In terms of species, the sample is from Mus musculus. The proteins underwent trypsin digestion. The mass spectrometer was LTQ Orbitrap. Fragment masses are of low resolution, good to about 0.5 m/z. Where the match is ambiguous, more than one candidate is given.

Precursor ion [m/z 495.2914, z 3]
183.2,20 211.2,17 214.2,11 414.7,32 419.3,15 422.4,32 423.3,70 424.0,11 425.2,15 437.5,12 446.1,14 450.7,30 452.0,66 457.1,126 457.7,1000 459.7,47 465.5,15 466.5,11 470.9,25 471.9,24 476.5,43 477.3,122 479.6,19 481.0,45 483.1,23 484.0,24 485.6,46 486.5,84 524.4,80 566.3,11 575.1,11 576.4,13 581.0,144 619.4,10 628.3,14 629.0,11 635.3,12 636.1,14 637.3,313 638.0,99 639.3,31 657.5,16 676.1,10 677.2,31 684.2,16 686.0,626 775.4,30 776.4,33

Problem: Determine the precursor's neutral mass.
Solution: Neutral mass: 1482.852 Da; formula: (m/z − 1.00728) × 3.

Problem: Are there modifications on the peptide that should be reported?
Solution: Yes. Present: a heavy SILAC label on K13.

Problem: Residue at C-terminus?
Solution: Lysine, i.e. K.

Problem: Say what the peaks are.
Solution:
  423.3 y7(2+)
  457.7 y12(3+)
  524.4 y9(2+) or b5
  581.0 y10(2+)
  637.3 y11(2+)
  639.3 b6
  686.0 y12(2+)

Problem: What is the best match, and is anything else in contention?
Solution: IPLLSDLNHQISK(+6)
Confidence: high